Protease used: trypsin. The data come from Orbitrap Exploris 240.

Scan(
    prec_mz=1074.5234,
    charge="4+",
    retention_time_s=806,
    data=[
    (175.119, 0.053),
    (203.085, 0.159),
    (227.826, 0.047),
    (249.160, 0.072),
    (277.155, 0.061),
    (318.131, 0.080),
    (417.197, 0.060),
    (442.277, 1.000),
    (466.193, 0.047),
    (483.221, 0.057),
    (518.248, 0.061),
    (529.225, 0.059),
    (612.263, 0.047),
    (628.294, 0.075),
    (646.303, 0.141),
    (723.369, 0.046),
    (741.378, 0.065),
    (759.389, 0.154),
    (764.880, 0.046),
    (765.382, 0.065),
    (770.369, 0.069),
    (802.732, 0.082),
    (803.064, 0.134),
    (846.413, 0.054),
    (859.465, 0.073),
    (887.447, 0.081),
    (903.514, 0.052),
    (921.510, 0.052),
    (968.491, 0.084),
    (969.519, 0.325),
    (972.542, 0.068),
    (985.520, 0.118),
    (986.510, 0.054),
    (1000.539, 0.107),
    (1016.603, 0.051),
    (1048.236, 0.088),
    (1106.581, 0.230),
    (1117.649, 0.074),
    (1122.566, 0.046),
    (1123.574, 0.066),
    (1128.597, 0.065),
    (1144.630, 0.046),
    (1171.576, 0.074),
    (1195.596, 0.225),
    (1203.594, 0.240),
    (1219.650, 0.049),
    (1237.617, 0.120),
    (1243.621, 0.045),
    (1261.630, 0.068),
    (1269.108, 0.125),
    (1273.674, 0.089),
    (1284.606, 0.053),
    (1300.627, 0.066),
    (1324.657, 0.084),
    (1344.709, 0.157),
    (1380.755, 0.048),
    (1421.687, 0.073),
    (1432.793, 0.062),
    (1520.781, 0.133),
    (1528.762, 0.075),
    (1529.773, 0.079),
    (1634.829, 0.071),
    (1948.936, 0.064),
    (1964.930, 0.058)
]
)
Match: TTDVTGAIQLQDGVEMVMPGDNVEM(+15.99)SVELIHPIAMDPGLR, about even, 45%; TTDVTGAIQLQDGVEMVM(+15.99)PGDNVEMSVELIHPIAMDPGLR, less likely, 30%; TTDVTGAIQLQDGVEMVMPGDNVEMSVELIHPIAM(+15.99)DPGLR, less likely, 10%
Positional isomers that this scan does not fully resolve.
Marked peaks under the best match:
mz,ion
442.28,y4
969.52,y9
1203.59,y22^2
1106.58,y10
203.09,internal-AM
759.39,b8
646.30,b7
803.06,y22^3 iso1
1269.11,y23^2
1000.54,b10
802.73,y22^3
887.45,b9
318.13,b3
1529.77,b15 iso1
628.29,b7-18
1528.76,b15
770.37,y21^3
972.54,a10
1300.63,b13
1128.60,b11
741.38,b8-18
518.25,b5
417.20,b4
483.22,internal-PGDNV
846.41,y23^3
175.12,y1
1219.65,y11
612.26,internal-PGDNVE
1243.62,b12